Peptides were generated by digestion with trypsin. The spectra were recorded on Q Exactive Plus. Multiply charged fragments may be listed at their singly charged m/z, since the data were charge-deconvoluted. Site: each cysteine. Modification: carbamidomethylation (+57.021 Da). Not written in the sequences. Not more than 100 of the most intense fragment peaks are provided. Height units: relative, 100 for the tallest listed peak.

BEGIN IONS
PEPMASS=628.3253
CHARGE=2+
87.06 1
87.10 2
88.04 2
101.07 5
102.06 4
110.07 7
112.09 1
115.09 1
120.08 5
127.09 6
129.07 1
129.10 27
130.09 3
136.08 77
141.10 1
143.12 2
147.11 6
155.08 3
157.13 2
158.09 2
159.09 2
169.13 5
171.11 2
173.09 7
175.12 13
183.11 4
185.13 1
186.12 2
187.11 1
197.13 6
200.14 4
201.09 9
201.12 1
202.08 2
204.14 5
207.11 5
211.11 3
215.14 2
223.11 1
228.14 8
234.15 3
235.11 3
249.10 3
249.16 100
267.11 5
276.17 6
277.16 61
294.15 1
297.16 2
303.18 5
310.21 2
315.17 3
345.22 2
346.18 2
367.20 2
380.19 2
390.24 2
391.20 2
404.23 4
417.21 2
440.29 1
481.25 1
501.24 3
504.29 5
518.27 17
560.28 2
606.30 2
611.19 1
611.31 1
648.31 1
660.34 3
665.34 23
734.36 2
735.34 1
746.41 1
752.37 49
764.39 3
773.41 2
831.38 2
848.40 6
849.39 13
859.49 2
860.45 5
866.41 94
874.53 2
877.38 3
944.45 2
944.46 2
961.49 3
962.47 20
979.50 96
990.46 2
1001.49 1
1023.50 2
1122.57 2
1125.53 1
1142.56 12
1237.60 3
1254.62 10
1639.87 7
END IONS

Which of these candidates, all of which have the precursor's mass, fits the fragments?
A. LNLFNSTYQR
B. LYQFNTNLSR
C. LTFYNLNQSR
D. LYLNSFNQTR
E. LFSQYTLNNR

D, sequence LYLNSFNQTR. Counting the matched b and y ions gives 4 for A, 4 for B, 3 for C, 12 for D and 2 for E.

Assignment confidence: 99%
Peak identities: 249.16 a2, 979.50 y8, 866.41 y7, 136.08 immonium Y, 277.16 b2, 752.37 y6, 665.34 y5, 962.47 b8-H2O, 518.27 y4, 849.39 y7-NH3, 175.12 y1, 1142.56 y9, 228.14 int. LN, 276.17 y2, 848.40 y7-H2O, 504.29 b4, 120.08 immonium F, 101.07 immonium Q, 207.11 int. SF-CO, 200.14 int. LN-CO, 404.23 y3, 501.24 y4-NH3, 235.11 int. SF, 315.17 int. LNS, 961.49 y8-H2O, 202.08 int. NS, 391.20 int. YLN, 734.36 y6-H2O, 390.24 b3, 158.09 y1-NH3, 297.16 int. LNS-H2O, 87.06 immonium N, 735.34 y6-NH3, 1125.53 y9-NH3, 112.09 immonium R-NH3, 481.25 y8-H2O^2, 648.31 y5-NH3